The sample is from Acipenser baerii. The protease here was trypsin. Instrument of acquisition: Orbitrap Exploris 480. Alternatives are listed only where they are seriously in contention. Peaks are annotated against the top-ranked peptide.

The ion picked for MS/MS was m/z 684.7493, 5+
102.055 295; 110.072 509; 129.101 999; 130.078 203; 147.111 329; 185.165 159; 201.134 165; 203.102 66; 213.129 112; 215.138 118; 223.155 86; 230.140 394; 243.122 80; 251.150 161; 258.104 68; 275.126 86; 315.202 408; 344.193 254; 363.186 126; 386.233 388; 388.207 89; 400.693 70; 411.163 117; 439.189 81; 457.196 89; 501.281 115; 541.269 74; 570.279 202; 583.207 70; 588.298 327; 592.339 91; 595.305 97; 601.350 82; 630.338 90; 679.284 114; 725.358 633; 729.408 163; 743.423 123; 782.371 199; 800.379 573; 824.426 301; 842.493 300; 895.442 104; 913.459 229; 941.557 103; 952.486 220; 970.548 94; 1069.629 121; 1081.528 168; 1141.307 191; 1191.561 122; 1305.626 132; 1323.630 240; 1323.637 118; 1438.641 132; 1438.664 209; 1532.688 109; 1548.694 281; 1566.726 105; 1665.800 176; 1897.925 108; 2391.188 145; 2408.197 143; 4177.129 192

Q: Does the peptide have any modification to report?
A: Yes, this peptide has deamidation on N18.

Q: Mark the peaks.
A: 147.111 -> y1+ +K, 315.202 -> y3+ +PA, 588.298 -> y6+ +SDA, 725.358 -> y7+ +H, 363.186 -> y7++, 824.426 -> y8+ +V, 952.486 -> y9+ +Q, 1081.528 -> y10+ +E, 541.269 -> y10++, 1323.630 -> y12+ +NQ, 1438.664 -> y13+ +N(+0.98), 1566.726 -> y14+ +Q, 1665.800 -> y15+ +V, 2408.197 -> y21+, 344.193 -> b3+ +TKN, 800.379 -> b7+, 400.693 -> b7++, 913.459 -> b8+ +I, 129.101 -> y1-H2O+, 1191.561 -> y11-H2O+, 1305.626 -> y12-H2O+, 1548.694 -> y14-H2O+, 1897.925 -> y17-H2O+, 2391.188 -> y21-NH3+, 782.371 -> b7-H2O+, 895.442 -> b8-H2O+, 223.155 -> LH-CO internal, 251.150 -> LH internal, 275.126 -> HH internal, 388.207 -> LHH internal, 411.163 -> HSDA internal, 457.196 -> PETE internal, 570.279 -> PETEI internal, 102.055 -> E immonium, 110.072 -> H immonium

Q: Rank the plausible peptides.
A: {"TKNPETEIVEILHHLVQN(+0.98)NQEQVHSDAPAK": "90%", "TKNPETEIVEILHHLVQNN(+0.98)QEQVHSDAPAK": "5%"}
Too few site-determining ions to place the modification firmly.

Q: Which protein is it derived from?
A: Guanylate cyclase (EOD39_8564, A0A662YZ26, Acipenser ruthenus), residues 1584 to 1613; number of other genes with the same peptide: 1.